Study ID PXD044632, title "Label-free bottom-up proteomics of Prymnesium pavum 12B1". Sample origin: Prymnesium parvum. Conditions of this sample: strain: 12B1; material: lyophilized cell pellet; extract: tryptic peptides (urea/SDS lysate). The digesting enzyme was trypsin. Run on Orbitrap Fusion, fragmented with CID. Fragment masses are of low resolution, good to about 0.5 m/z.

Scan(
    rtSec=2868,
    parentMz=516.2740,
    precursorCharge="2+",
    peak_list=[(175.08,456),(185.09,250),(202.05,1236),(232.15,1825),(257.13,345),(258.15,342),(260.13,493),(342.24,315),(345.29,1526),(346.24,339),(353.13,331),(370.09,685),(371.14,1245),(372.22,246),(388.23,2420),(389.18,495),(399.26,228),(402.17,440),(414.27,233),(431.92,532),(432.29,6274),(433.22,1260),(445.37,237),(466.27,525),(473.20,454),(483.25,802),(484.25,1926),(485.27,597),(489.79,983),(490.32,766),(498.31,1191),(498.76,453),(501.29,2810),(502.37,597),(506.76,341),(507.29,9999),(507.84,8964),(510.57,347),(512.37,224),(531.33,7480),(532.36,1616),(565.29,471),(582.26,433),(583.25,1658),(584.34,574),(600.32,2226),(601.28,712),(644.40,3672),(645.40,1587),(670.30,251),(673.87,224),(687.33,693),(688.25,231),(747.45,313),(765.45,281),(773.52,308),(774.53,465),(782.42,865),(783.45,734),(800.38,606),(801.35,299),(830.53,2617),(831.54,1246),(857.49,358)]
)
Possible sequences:
#1 SNGEIVSIGR (confidence 0.99)
Calculated monoisotopic mass: 1030.5407 Da
Intensity explained: 75%
Bonds covered: 8 of 9
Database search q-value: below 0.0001
Observed mass: 1030.533 Da
Identified fragments:
m/z 175.08: y1
m/z 232.15: y2
m/z 345.29: y3
m/z 432.29: y4
m/z 531.33: y5
m/z 644.40: y6
m/z 773.52: y7
m/z 830.53: y8
m/z 202.05: b2
m/z 388.23: b4
m/z 501.29: b5
m/z 600.32: b6
m/z 687.33: b7
m/z 800.38: b8
m/z 857.49: b9
m/z 414.27: y4-18
m/z 185.09: b2-17
m/z 370.09: b4-18
m/z 371.14: b4-17
m/z 483.25: b5-18
m/z 484.25: b5-17
m/z 582.26: b6-18
m/z 583.25: b6-17
m/z 670.30: b7-17
m/z 782.42: b8-18
m/z 507.29: precursor-18^2+
m/z 372.22: b4-17 isotope
m/z 389.18: b4 isotope
m/z 433.22: y4 isotope
m/z 485.27: b5-17 isotope
m/z 502.37: b5 isotope
m/z 532.36: y5 isotope
m/z 584.34: b6-17 isotope
m/z 601.28: b6 isotope
m/z 645.40: y6 isotope
m/z 688.25: b7 isotope
m/z 801.35: b8 isotope
m/z 831.54: y8 isotope